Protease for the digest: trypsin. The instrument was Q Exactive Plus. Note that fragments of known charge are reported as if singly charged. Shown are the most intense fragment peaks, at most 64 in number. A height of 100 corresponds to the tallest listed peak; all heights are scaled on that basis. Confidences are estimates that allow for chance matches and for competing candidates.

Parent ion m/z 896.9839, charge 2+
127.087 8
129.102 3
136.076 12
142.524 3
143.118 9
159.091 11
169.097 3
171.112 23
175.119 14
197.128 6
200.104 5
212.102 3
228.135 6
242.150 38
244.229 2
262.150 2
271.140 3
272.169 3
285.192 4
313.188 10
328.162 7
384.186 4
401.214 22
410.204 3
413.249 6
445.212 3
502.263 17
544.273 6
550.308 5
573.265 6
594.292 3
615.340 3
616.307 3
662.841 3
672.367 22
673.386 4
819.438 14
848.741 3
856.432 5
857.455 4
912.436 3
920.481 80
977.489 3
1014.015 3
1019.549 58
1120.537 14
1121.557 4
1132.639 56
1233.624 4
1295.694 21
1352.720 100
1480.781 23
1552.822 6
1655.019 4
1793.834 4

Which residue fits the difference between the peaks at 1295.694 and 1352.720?
The gap amounts to 57.026; the matching residue is glycine (G) at residue mass 57.021.

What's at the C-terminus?
Arginine [R].

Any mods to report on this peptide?
Negative.

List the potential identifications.
GLAAQGYLVTFGITPER
Match probability: 0.99

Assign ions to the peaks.
136.076 [Y immonium]; 143.118 [a2]; 171.112 [b2]; 175.119 [y1]; 200.104 [internal-AQ]; 242.150 [b3]; 271.140 [internal-AAQ]; 285.192 [a4]; 313.188 [b4]; 328.162 [internal-AAQG]; 384.186 [y3-NH3]; 401.214 [y3]; 502.263 [y4]; 615.340 [y5]; 672.367 [y6]; 819.438 [y7]; 920.481 [y8]; 1019.549 [y9]; 1132.639 [y10]; 1295.694 [y11]; 1352.720 [y12]; 1480.781 [y13]

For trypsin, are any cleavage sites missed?
No, none.

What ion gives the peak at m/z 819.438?
That peak, m/z 819.438, is y7: the last 7 residues (FGITPER), charge 1+.

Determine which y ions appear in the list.
y1, y3, y4, y5, y6, y7, y8, y9, y10, y11, y12 and y13.

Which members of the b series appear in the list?
b2, b3 and b4.